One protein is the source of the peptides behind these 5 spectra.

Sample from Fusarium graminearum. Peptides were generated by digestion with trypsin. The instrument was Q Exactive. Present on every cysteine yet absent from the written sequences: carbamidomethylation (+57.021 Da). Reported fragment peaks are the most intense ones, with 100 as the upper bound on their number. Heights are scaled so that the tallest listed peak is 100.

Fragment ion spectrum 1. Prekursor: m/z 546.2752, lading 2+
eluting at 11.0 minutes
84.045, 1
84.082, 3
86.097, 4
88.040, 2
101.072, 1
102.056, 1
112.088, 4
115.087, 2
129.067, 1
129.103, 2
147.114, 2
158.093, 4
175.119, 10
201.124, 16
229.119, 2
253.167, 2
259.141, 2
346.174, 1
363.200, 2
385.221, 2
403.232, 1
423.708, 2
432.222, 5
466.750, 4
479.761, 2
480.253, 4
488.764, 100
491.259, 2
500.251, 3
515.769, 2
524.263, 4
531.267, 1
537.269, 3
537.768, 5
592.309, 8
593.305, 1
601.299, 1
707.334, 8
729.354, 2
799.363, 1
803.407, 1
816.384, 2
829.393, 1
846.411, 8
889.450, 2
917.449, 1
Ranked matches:
1. DIRDTQSTR	99%
Fragment ions: 84.045 (imm Q-NH3); 86.097 (imm L/I); 88.040 (a1); 101.072 (imm Q); 112.088 (imm R-NH3); 158.093 (y1-NH3); 175.119 (y1); 201.124 (a2); 229.119 (b2); 259.141 (y2-NH3); 346.174 (y3-NH3); 363.200 (y3); 385.221 (b3); 423.708 (y7-NH3++); 432.222 (y7++); 479.761 (y8-H2O++); 480.253 (y8-NH3++); 488.764 (y8++); 491.259 (y4); 500.251 (b4); 537.269 (p-H2O++); 537.768 (p-NH3++); 592.309 (y5); 601.299 (b5); 707.334 (y6); 729.354 (b6); 799.363 (b7-NH3); 816.384 (b7); 846.411 (y7-NH3)

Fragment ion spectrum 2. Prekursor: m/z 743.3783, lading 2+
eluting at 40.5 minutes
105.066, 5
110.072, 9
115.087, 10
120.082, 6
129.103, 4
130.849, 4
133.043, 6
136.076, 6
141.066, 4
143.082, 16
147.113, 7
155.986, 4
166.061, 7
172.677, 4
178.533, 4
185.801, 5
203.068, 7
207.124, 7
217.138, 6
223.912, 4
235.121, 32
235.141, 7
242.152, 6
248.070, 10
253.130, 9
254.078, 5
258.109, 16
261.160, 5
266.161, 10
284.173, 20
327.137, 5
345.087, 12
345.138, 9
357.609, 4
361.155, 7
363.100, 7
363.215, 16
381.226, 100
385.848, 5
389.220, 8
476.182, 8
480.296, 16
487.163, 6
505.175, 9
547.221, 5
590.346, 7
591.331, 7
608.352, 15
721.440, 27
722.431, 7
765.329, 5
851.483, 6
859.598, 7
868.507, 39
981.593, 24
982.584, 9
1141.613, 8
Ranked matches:
1. AADSCLFIQVPHK	99%
Fragment ions: 110.072 (imm H); 115.087 (a2); 120.082 (imm F); 129.103 (y1-H2O); 133.043 (imm C(cam)); 143.082 (b2); 147.113 (y1); 203.068 (internal-DS); 207.124 (internal-PH-CO); 235.121 (internal-PH); 242.152 (internal-IQ); 248.070 (internal-SC); 258.109 (b3); 261.160 (internal-LF); 266.161 (y2-H2O); 284.173 (y2); 345.087 (internal-DSC-H2O); 345.138 (b4); 361.155 (internal-SCL); 363.100 (internal-DSC); 363.215 (y3-H2O); 381.226 (y3); 389.220 (internal-FIQ); 476.182 (internal-DSCL); 480.296 (y4); 487.163 (b5-H2O); 505.175 (b5); 591.331 (y5-NH3); 608.352 (y5); 721.440 (y6); 765.329 (b7); 851.483 (y7-NH3); 868.507 (y7); 981.593 (y8); 1141.613 (y9)

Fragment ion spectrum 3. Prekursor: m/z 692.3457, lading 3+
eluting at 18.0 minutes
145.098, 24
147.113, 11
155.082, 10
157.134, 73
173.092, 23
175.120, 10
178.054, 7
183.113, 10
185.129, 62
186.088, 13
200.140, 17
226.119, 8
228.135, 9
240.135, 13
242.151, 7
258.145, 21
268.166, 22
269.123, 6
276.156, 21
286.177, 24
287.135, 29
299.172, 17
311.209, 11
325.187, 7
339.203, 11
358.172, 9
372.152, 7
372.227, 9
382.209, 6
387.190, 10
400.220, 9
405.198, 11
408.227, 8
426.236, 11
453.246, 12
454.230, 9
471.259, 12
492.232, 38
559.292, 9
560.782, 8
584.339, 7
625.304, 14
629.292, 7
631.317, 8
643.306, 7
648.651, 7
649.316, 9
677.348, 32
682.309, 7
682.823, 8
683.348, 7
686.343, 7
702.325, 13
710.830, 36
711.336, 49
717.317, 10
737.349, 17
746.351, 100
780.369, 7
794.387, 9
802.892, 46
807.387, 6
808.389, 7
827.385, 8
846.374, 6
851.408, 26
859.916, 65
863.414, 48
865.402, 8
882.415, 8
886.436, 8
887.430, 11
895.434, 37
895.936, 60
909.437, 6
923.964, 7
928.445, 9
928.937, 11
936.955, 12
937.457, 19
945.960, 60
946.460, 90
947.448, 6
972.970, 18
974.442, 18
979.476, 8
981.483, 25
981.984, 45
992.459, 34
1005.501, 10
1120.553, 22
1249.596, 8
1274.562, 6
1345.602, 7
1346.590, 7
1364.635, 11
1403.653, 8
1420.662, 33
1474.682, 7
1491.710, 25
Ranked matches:
1. LATANLAGNEKEGEGKSEEK	99%
Fragment ions: 145.098 (internal-AT-CO); 147.113 (y1); 155.082 (internal-AT-H2O); 157.134 (a2); 173.092 (internal-AT); 185.129 (b2); 186.088 (internal-AN); 200.140 (internal-NL-CO); 228.135 (internal-NL); 242.151 (internal-LAG); 258.145 (y2-H2O); 268.166 (b3-H2O); 269.123 (internal-TAN-H2O); 276.156 (y2); 286.177 (b3); 287.135 (internal-TAN); 299.172 (internal-ANL); 339.203 (b4-H2O); 358.172 (internal-ATAN); 372.152 (internal-AGNE); 387.190 (y3-H2O); 400.220 (internal-TANL); 405.198 (y3); 453.246 (b5-H2O); 454.230 (b5-NH3); 471.259 (b5); 492.232 (y4); 560.782 (y10++); 584.339 (b6); 625.304 (y11++); 677.348 (y6); 686.343 (p-H2O+++); 702.325 (y13-NH3++); 710.830 (y13++); 711.336 (y13++ M+1); 737.349 (y14-H2O++); 746.351 (y14++); 794.387 (y15-NH3++); 802.892 (y15++); 851.408 (y16-NH3++); 859.916 (y16++); 863.414 (y8); 886.436 (y17-H2O++); 895.434 (y17++); 895.936 (y17++ M+1); 936.955 (y18-H2O++); 937.457 (y18-H2O++ M+1); 945.960 (y18++); 946.460 (y18++ M+1); 972.970 (y19-NH3++); 974.442 (y9-H2O); 981.483 (y19++); 981.984 (y19++ M+1); 992.459 (y9); 1120.553 (y10); 1249.596 (y11); 1420.662 (y13); 1474.682 (y14-NH3); 1491.710 (y14)

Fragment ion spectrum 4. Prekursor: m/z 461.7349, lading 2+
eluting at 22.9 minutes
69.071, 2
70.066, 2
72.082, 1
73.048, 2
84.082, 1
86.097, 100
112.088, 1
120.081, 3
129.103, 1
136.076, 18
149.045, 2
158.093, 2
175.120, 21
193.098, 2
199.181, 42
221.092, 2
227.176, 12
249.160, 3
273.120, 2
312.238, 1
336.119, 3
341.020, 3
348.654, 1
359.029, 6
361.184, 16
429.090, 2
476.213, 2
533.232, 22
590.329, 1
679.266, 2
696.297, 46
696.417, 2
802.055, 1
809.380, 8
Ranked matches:
1. ILYGDADR	99%
Fragment ions: 86.097 (imm L/I); 112.088 (imm R-NH3); 136.076 (imm Y); 158.093 (y1-NH3); 175.120 (y1); 193.098 (internal-YG-CO); 199.181 (a2); 221.092 (internal-YG); 227.176 (b2); 273.120 (y2-NH3); 336.119 (internal-YGD); 348.654 (y6++); 361.184 (y3); 476.213 (y4); 533.232 (y5); 679.266 (y6-NH3); 696.297 (y6); 809.380 (y7)

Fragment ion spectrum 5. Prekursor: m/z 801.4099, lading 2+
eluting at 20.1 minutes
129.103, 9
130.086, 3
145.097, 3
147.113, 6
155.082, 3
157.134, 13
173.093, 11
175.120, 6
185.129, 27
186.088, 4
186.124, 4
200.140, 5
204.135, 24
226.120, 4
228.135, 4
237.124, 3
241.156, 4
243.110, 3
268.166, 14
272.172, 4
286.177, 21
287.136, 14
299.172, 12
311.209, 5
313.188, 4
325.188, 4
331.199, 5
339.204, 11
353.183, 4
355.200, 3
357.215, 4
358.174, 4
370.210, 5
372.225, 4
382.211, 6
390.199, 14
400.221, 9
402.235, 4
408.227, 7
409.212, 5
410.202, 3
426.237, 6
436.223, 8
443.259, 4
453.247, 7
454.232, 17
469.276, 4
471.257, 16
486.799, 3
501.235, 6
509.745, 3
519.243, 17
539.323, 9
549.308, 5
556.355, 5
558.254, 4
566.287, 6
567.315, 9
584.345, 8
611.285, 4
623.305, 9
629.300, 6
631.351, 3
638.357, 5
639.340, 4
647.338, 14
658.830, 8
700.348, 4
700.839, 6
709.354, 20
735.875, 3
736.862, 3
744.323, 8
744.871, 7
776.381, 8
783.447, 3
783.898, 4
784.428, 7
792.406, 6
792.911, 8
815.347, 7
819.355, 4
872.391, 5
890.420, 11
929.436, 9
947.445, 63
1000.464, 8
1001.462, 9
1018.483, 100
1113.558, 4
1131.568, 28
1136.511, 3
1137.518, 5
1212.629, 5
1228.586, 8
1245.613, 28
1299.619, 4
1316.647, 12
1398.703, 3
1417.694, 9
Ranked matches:
1. LATANLAGNEKEGEGK	99%
Fragment ions: 129.103 (y1-H2O); 130.086 (y1-NH3); 145.097 (internal-AT-CO); 147.113 (y1); 155.082 (internal-AT-H2O); 157.134 (a2); 173.093 (internal-AT); 185.129 (b2); 186.088 (internal-AN); 186.124 (y2-H2O); 200.140 (internal-NL-CO); 204.135 (y2); 228.135 (internal-NL); 243.110 (internal-AGN); 268.166 (b3-H2O); 286.177 (b3); 287.136 (internal-TAN); 299.172 (internal-ANL); 339.204 (b4-H2O); 357.215 (b4); 358.174 (internal-ATAN); 370.210 (internal-ANLA); 390.199 (y4); 400.221 (internal-TANL); 443.259 (a5); 453.247 (b5-H2O); 454.232 (b5-NH3); 471.257 (b5); 501.235 (y5-H2O); 509.745 (y10++); 519.243 (y5); 566.287 (y11++); 567.315 (b6-NH3); 584.345 (b6); 623.305 (y12++); 638.357 (b7-NH3); 647.338 (y6); 658.830 (y13++); 700.348 (y14-H2O++); 700.839 (y14-NH3++); 709.354 (y14++); 744.871 (y15++); 776.381 (y7); 792.406 (p-H2O++); 792.911 (p-H2O++ M+1); 890.420 (y8); 929.436 (y9-H2O); 947.445 (y9); 1000.464 (y10-H2O); 1001.462 (y10-NH3); 1018.483 (y10); 1113.558 (y11-H2O); 1131.568 (y11); 1212.629 (b12); 1228.586 (y12-NH3); 1245.613 (y12); 1299.619 (y13-NH3); 1316.647 (y13); 1398.703 (b14); 1417.694 (y14)

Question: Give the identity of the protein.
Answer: Eukaryotic translation initiation factor 3 subunit F (FUG_LOCUS35227, A0A2H3FKM3, Gibberella zeae).

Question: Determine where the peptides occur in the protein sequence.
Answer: DIRDTQSTR (50-58), AADSCLFIQVPHK (177-189), ILYGDADR (190-197), LATANLAGNEKEGEGK (305-320), LATANLAGNEKEGEGKSEEK (305-324).

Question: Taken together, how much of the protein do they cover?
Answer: Together they cover 50 out of 361 residues (14%).